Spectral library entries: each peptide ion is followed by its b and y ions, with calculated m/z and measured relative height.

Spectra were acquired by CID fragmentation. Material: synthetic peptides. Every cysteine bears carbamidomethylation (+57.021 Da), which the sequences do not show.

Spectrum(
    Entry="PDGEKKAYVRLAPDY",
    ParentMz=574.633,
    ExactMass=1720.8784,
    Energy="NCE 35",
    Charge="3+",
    mz=[182.081, 213.087, 297.108, 328.174, 363.693, 394.161, 399.151, 445.224, 465.198, 494.759, 527.246, 598.327, 629.351, 655.341, 662.375, 664.870, 713.396, 734.383, 755.407, 770.910, 812.920, 833.452, 996.515, 1067.552],
    ab=[5, 6, 2, 3, 1, 17, 3, 3, 2, 2, 2, 3, 5, 6, 7, 42, 7, 2, 20, 100, 8, 2, 2, 3],
    ion=["y1", "b2", "y2", "b6^2", "b7^2", "y3", "b4", "b8^2", "y4", "b9^2", "b5", "y10^2", "b11^2", "b6", "y11^2", "b12^2", "b13^2", "y6", "y13^2", "b14^2", "y14^2", "y7", "y8", "y9"]
)

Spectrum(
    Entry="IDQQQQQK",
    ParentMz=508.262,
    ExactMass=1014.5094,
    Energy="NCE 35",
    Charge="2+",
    mz=[229.118, 266.148, 275.171, 330.177, 357.177, 394.206, 403.230, 451.720, 485.235, 531.289, 613.294, 659.347, 741.353, 787.406, 869.411, 902.433],
    ab=[17, 5, 9, 5, 16, 100, 33, 38, 43, 29, 34, 38, 14, 21, 22, 26],
    ion=["b2", "y4^2", "y2", "y5^2", "b3", "y6^2", "y3", "y7^2", "b4", "y4", "b5", "y5", "b6", "y6", "b7", "y7"]
)

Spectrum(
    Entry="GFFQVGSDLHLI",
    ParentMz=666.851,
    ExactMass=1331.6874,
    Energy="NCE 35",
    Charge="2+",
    mz=[245.186, 352.166, 382.245, 480.224, 491.272, 495.329, 544.762, 564.806, 579.293, 601.304, 610.356, 636.314, 638.340, 697.388, 723.346, 754.409, 838.373, 853.478, 951.457, 981.536, 1088.516, 1128.605, 1201.600],
    ab=[3, 6, 12, 8, 3, 9, 4, 23, 43, 21, 17, 13, 5, 15, 6, 100, 6, 33, 12, 9, 6, 3, 2],
    ion=["y2", "b3", "y3", "b4", "y9^2", "y4", "b10^2", "y10^2", "b5", "b11^2", "y5", "b6", "y11^2", "y6", "b7", "y7", "b8", "y8", "b9", "y9", "b10", "y10", "b11"]
)

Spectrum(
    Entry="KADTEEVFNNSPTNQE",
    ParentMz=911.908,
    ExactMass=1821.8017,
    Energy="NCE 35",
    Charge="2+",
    mz=[276.119, 315.166, 390.162, 491.210, 545.257, 574.765, 588.262, 674.299, 675.294, 773.368, 774.352, 789.337, 838.382, 903.380, 920.436, 1034.479, 1050.449, 1148.522, 1149.517, 1235.554, 1278.560, 1332.607, 1407.602, 1433.654, 1508.650, 1547.697, 1623.677],
    ab=[3, 2, 5, 2, 8, 2, 82, 23, 45, 100, 27, 17, 66, 30, 33, 30, 79, 47, 34, 85, 8, 2, 3, 11, 1, 15, 2],
    ion=["y2", "b3", "y3", "y4", "b5", "b10^2", "y5", "b6", "y6", "b7", "b14^2", "y7", "b15^2", "y8", "b8", "b9", "y9", "b10", "y10", "b11", "y11", "b12", "y12", "b13", "y13", "b14", "y14"]
)

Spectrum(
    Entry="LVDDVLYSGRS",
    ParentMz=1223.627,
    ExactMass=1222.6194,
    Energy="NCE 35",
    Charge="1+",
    mz=[406.204, 443.214, 542.282, 569.268, 655.366, 682.352, 781.420, 818.429, 896.447, 1011.474, 1110.543, 1118.584],
    ab=[1, 2, 2, 2, 1, 3, 100, 2, 89, 4, 1, 23],
    ion=["y4", "b4", "b5", "y5", "b6", "y6", "y7", "b7", "y8", "y9", "y10", "b10"]
)

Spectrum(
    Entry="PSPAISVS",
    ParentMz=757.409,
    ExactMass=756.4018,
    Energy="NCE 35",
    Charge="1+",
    mz=[282.145, 353.182, 405.234, 466.266, 553.298, 573.324, 652.366, 660.356],
    ab=[19, 36, 5, 77, 39, 100, 71, 4],
    ion=["b3", "b4", "y4", "b5", "b6", "y6", "b7", "y7"]
)

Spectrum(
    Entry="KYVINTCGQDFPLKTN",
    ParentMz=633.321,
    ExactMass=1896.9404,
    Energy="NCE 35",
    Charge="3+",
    mz=[234.108, 286.674, 360.208, 362.203, 391.234, 417.721, 440.223, 468.734, 475.287, 504.318, 510.261, 532.763, 572.340, 590.277, 618.361, 640.801, 663.811, 697.822, 712.337, 719.409, 754.364, 768.879, 832.927, 834.436, 879.439, 883.451, 885.430, 936.461, 1019.516, 1064.519, 1179.546, 1326.615],
    ab=[6, 15, 10, 8, 6, 1, 2, 1, 5, 15, 4, 11, 100, 23, 6, 2, 44, 16, 5, 21, 10, 13, 21, 17, 4, 33, 3, 3, 2, 3, 6, 6],
    ion=["y2", "y5^2", "y6^2", "y3", "b3", "y7^2", "b7^2", "b8^2", "y4", "b4", "y9^2", "b9^2", "y5", "y10^2", "b5", "y11^2", "b11^2", "y12^2", "b12^2", "y6", "y13^2", "b13^2", "b14^2", "y7", "b7", "b15^2", "y15^2", "b8", "y9", "b9", "y10", "b11"]
)

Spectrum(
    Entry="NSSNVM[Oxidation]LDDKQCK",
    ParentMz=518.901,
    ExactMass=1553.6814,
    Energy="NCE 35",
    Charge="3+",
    mz=[202.082, 282.152, 339.666, 397.179, 453.721, 502.226, 527.239, 563.297, 576.773, 633.794, 677.310, 678.324, 720.827],
    ab=[8, 3, 8, 2, 3, 16, 11, 1, 11, 18, 100, 11, 25],
    ion=["b2", "y4^2", "y5^2", "y6^2", "y7^2", "b5", "y8^2", "y4", "y9^2", "y10^2", "y11^2", "y5", "y12^2"]
)

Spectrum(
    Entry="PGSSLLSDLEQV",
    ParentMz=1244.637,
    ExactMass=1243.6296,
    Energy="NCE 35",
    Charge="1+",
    mz=[375.187, 442.230, 555.314, 603.298, 642.346, 690.330, 757.373, 803.415, 870.457, 916.499, 999.499, 1090.563, 1127.558, 1147.584],
    ab=[3, 8, 28, 3, 16, 4, 79, 7, 37, 1, 81, 4, 100, 1],
    ion=["y3", "b5", "b6", "y5", "b7", "y6", "b8", "y7", "b9", "y8", "b10", "y10", "b11", "y11"]
)

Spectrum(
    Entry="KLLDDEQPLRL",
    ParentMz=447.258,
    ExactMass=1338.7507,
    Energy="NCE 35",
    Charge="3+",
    mz=[242.186, 249.674, 288.203, 313.703, 355.270, 357.687, 378.224, 401.287, 421.716, 435.738, 470.297, 493.251, 498.340, 526.785, 549.793, 585.324, 604.835, 626.398, 714.367, 842.425],
    ab=[2, 40, 4, 5, 11, 7, 2, 4, 74, 13, 5, 1, 100, 1, 1, 5, 4, 3, 14, 11],
    ion=["b2", "y4^2", "y2", "y5^2", "b3", "b6^2", "y6^2", "y3", "b7^2", "y7^2", "b4", "y8^2", "y4", "b9^2", "y9^2", "b5", "b10^2", "y5", "b6", "b7"]
)

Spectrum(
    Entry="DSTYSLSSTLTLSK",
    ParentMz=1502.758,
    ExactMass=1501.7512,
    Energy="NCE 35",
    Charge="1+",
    mz=[448.277, 554.209, 561.361, 662.408, 667.293, 749.440, 754.325, 836.472, 841.357, 942.405, 949.556, 1036.589, 1055.489, 1156.537, 1199.652, 1269.621, 1300.699, 1356.653, 1387.731],
    ab=[6, 2, 12, 14, 5, 20, 9, 37, 3, 3, 12, 21, 4, 11, 11, 5, 11, 7, 100],
    ion=["y4", "b5", "y5", "y6", "b6", "y7", "b7", "y8", "b8", "b9", "y9", "y10", "b10", "b11", "y11", "b12", "y12", "b13", "y13"]
)

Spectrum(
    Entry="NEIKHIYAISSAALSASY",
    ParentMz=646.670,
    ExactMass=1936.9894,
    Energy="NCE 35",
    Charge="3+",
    mz=[269.113, 340.150, 368.211, 427.182, 449.743, 485.272, 540.266, 541.803, 585.319, 611.304, 622.331, 628.835, 664.354, 699.872, 756.414, 769.373, 791.417, 799.930, 835.449, 847.959, 856.405, 878.965, 912.481],
    ab=[14, 2, 1, 7, 3, 5, 4, 9, 4, 5, 1, 7, 8, 10, 43, 3, 7, 21, 66, 1, 3, 100, 5],
    ion=["y2", "y3", "b6^2", "y4", "b7^2", "b4", "y5", "b9^2", "b10^2", "y6", "b5", "b11^2", "b12^2", "b13^2", "b14^2", "y8", "y15^2", "b15^2", "b16^2", "y16^2", "y9", "b17^2", "y17^2"]
)

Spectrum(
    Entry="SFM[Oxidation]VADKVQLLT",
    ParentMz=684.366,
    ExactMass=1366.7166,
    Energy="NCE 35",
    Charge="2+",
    mz=[233.150, 346.234, 382.143, 474.292, 481.212, 511.752, 552.249, 567.315, 568.294, 573.361, 624.836, 667.276, 701.456, 795.371, 816.483, 887.520, 894.439, 986.588, 1022.498, 1135.582],
    ab=[3, 2, 3, 4, 6, 13, 7, 6, 100, 2, 100, 12, 2, 3, 4, 6, 9, 3, 18, 28],
    ion=["y2", "y3", "b3", "y4", "b4", "b9^2", "b5", "y10^2", "b10^2", "y5", "b11^2", "b6", "y6", "b7", "y7", "y8", "b8", "y9", "b9", "b10"]
)

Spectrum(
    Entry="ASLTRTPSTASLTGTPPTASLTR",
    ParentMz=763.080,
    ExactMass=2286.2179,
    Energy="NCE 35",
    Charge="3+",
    mz=[373.208, 389.251, 421.740, 458.248, 472.264, 476.283, 493.767, 529.309, 537.283, 547.320, 551.299, 593.825, 607.841, 630.357, 644.349, 648.367, 672.859, 686.875, 723.383, 727.410, 737.399, 745.420, 814.442, 820.436, 842.473, 870.960, 906.479, 915.489, 943.521, 986.527, 1000.542, 1006.537, 1008.540, 1057.060, 1073.559, 1101.590, 1186.643, 1287.690, 1344.712, 1445.759],
    ab=[2, 1, 47, 1, 3, 6, 3, 7, 7, 4, 4, 19, 2, 10, 54, 4, 9, 2, 89, 4, 4, 43, 1, 3, 100, 2, 4, 2, 19, 8, 29, 2, 2, 3, 7, 14, 13, 7, 2, 11],
    ion=["b4", "y3", "y8^2", "b9^2", "y9^2", "y4", "b10^2", "b5", "b11^2", "y5", "y11^2", "b12^2", "y12^2", "b6", "b13^2", "y6", "b14^2", "y14^2", "b15^2", "b7", "y15^2", "y7", "b8", "b17^2", "y8", "b18^2", "b19^2", "b9", "y9", "b10", "y10", "b21^2", "y20^2", "b22^2", "b11", "y11", "b12", "b13", "b14", "b15"]
)